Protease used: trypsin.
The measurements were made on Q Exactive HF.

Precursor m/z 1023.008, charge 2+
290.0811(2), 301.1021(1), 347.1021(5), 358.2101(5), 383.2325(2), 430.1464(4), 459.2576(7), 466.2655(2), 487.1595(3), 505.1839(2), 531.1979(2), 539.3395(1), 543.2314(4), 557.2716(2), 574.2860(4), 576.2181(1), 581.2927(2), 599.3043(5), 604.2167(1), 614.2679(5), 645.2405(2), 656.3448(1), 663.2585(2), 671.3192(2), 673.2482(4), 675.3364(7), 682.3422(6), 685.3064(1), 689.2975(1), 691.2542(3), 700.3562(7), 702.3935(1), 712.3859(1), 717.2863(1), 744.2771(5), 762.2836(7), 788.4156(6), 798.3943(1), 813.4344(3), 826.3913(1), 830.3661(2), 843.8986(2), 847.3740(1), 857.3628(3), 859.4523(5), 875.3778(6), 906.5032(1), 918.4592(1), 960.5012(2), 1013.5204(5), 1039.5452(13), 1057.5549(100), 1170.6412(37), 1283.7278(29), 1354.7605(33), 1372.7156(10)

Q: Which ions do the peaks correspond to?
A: 358.2101 -> y3, 459.2576 -> y4, 574.2860 -> y5, 675.3364 -> y6, 788.4156 -> y7, 859.4523 -> y8, 960.5012 -> y9, 1057.5549 -> y10, 1170.6412 -> y11, 1283.7278 -> y12, 1354.7605 -> y13, 691.2542 -> b6, 762.2836 -> b7, 875.3778 -> b8, 1039.5452 -> y10-H2O, 301.1021 -> b3-H2O, 430.1464 -> b4-H2O, 487.1595 -> b5-H2O, 673.2482 -> b6-H2O, 744.2771 -> b7-H2O, 857.3628 -> b8-H2O, 663.2585 -> a6, 847.3740 -> a8, 290.0811 -> int(C[+57.0215]E), 347.1021 -> int(C[+57.0215]EG), 383.2325 -> int(LPTA), 599.3043 -> int(PTALTD)

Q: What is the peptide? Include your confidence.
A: SAC[+57.0215]EGWALLPTALTDTPNK 0.99

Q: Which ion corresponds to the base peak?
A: The ion y10 gives the peak at m/z 1057.5549; it corresponds to the last 10 residues (PTALTDTPNK), charge 1+.

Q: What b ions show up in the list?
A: b6, b7 and b8.

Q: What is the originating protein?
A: Casein kinase II subunit beta (BN1205_015820, B9Q595, Toxoplasma gondii), residues 165 to 183.

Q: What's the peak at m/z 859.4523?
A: m/z 859.4523: y8, the last 8 residues (ALTDTPNK), charge 1+.